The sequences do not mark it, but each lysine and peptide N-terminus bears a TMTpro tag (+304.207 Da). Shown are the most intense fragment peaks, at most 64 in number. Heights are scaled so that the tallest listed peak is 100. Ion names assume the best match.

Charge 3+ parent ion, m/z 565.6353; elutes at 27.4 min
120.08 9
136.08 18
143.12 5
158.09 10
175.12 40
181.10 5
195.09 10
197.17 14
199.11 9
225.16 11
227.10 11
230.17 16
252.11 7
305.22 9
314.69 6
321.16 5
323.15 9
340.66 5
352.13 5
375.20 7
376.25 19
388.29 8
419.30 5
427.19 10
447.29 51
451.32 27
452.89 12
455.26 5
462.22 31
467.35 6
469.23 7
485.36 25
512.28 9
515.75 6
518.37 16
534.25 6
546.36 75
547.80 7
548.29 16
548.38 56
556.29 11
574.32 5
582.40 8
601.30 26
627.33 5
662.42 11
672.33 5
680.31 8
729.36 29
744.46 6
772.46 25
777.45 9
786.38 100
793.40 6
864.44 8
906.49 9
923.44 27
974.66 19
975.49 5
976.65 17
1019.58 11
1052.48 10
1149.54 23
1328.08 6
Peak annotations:
  175.12 y1 +R
  375.20 y3 +AE
  601.30 y5 +PE
  672.33 y6 +A
  729.36 y7 +G
  786.38 y8 +G
  923.44 y9 +H
  462.22 y9(2+)
  1052.48 y10 +E
  1149.54 y11 +P
  376.25 b1 +A
  447.29 b2 +A
  546.36 b3 +V
  772.46 b5 +PE
  455.26 b6(2+) +H
  512.28 b8(2+) +GG
  547.80 b9(2+) +A
  158.09 y1-17
  419.30 a2
  518.37 a3
  744.46 a5
  195.09 internal-HG
  199.11 internal-PE-28
  227.10 internal-PE
  252.11 internal-HGG
  323.15 internal-HGGA
  427.19 internal-PEAE
  305.22 intact tag
Likeliest peptide: AAVPEHGGAPEAER
Certainty: very strong, 99%
Close rivals: n/a
Modified residues: only the fixed ones; Chemical formula: C66[13C]7H116N20[15N]2O24; Theoretical neutral mass: 1693.8708 Da; Error: +7.8 ppm; Organism: Mus musculus; Observed mass: 1693.884 Da; Order taken from the database: P10-E11, A12-E13

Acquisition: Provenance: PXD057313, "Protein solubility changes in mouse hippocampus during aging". Sample organism: Mus musculus. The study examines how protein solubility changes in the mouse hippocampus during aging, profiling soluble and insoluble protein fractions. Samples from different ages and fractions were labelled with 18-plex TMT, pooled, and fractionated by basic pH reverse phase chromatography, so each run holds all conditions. Experimental condition: run type: fraction series; material: hippocampus; fraction: 20. Protease used: trypsin. Tandem mass spectra were obtained on Orbitrap Exploris 480 by means of HCD fragmentation.